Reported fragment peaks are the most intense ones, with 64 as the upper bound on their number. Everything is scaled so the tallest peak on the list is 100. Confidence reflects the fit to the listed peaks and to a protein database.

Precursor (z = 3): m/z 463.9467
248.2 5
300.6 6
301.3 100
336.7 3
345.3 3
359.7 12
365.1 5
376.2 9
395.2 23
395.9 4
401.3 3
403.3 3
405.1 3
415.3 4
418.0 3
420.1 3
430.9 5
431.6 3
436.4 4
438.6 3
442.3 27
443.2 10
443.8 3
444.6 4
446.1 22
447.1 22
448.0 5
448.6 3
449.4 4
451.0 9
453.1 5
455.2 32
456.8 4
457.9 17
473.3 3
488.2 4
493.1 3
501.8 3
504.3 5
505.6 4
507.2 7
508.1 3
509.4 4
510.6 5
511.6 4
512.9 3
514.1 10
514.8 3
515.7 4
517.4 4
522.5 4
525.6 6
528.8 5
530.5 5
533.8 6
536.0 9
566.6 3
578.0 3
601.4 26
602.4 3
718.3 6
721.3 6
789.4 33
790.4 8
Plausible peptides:
- (tmt)-NK(ac)FGAPQK(tmt) (very strong)
PTMs: a TMT 6/10/11-plex tag on the N-terminus, acetylation on K2 and a TMT 6/10/11-plex tag on K8; Elemental formula: C58[13C]8H106N14[15N]2O16; Calculated mass: 1388.8182 Da; Precursor mass error: +0.1 ppm; Backbone bonds with an ion: 5 of 7; Protein: Trifunctional enzyme subunit alpha, mitochondrial (HADHA, P40939); Location: 352-359; Species: Homo sapiens
Interpreted peaks: 301.3 y3^2, 359.7 b4^2, 376.2 y1, 395.2 b5^2, 457.9 p-H2O^3, 504.3 y2, 514.1 b2, 601.4 y3, 602.4 y3+i, 718.3 b4, 789.4 b5, 790.4 b5+i

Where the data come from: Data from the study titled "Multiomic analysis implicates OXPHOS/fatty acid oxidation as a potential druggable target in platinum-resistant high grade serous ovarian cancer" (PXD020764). Material from Homo sapiens was analysed. The sample: material: cells; health: high grade serous ovarian cancer; extract: acetyl-lysine peptide enrichment (acetylome); multiplexed conditions: cell line pairs (platinum-sensitive and resistant), carboplatin 8 h, 24 h or vehicle, plus bridge channel. Cleaved with trypsin. MS instrument: Orbitrap Fusion | fragmentation: CID. The fragment scans are low resolution (about ±0.5 m/z).